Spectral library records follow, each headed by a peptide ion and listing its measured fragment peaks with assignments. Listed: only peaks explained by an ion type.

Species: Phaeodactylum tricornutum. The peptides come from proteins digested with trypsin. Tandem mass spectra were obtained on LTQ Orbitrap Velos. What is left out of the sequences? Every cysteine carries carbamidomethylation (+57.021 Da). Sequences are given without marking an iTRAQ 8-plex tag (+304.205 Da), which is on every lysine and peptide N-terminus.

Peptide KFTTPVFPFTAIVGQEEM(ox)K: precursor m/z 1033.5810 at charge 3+
217.133 80 int(FP-CO)
245.128 94 int(FP)
305.209 63 intact tag
328.166 98 int(PFT-H2O)
346.176 123 int(PFT)
369.255 54 b1^2
451.315 169 y1
530.297 82 int(PFTAI)
534.352 54 y2-CH4SO
534.834 69 b4-H2O^2
543.838 254 b4^2
598.352 79 y2
641.898 619 b6^2
663.394 60 y3-CH4SO
715.432 999 b7^2
727.389 113 y3
737.507 112 b1
763.955 76 b8^2
792.437 57 y4-CH4SO
837.491 185 b9^2
856.436 105 y4
879.013 274 b10-H2O^2
888.018 200 b10^2
914.531 352 b11-H2O^2
923.536 346 b11^2
977.516 353 y6-CH4SO
980.075 114 b12^2
984.492 86 y5
1041.515 549 y6
1068.656 81 b4-H2O
1076.585 220 y7-CH4SO
1086.669 173 b4
1140.580 391 y7
1189.667 87 y8-CH4SO
1253.660 137 y8
1282.788 266 b6
1324.699 93 y9
1401.863 68 a7
1425.741 79 y10
1429.859 464 b7
1605.878 66 y12-CH4SO
1669.868 74 y12
Certainty: 0.99